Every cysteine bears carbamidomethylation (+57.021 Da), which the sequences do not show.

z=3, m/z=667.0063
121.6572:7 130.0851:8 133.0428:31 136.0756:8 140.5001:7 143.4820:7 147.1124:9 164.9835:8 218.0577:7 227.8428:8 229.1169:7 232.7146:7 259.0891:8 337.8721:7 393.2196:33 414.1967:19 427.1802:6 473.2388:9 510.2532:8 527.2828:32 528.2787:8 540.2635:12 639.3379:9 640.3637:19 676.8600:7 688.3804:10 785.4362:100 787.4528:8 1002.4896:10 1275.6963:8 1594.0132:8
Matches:
#1 IADNLIVEEGCPAEELVK, probability 90%
Monoisotopic mass: 1997.9980 Da; Precursor error: -0.4 ppm; Share of listed intensity explained: 76%; Bonds covered: 8 of 17; From protein: Serine/threonine-protein phosphatase 6 regulatory subunit (saps-1, B2D6K9); Position in protein: 251-268; Neutral mass: 1997.997 Da; Residues the ladder does not order: I1-N4, V7-E9, A13-V17
Fragment assignments: [(130.09, "y1-NH3"), (133.04, "imm C(cam)"), (147.11, "y1"), (218.06, "GC internal"), (229.12, "VE internal"), (259.09, "EE internal"), (393.22, "y7²⁺"), (414.20, "b4"), (427.18, "PAEE internal"), (473.24, "y8²⁺"), (510.25, "b5-NH3"), (527.28, "b5"), (540.26, "PAEEL internal"), (640.36, "b6"), (688.38, "y6"), (785.44, "y7"), (1002.49, "y9")]

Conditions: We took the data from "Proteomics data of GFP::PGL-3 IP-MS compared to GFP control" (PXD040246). Source organism: Caenorhabditis elegans. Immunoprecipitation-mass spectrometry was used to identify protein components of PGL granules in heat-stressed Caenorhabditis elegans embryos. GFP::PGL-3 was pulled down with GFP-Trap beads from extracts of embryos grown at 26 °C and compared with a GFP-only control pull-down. Sample details: material: embryos; treatment: heat stress (26 °C); extract: GFP-Trap immunoprecipitation. Digestion was done with trypsin. Measured on Orbitrap Exploris 480 (HCD).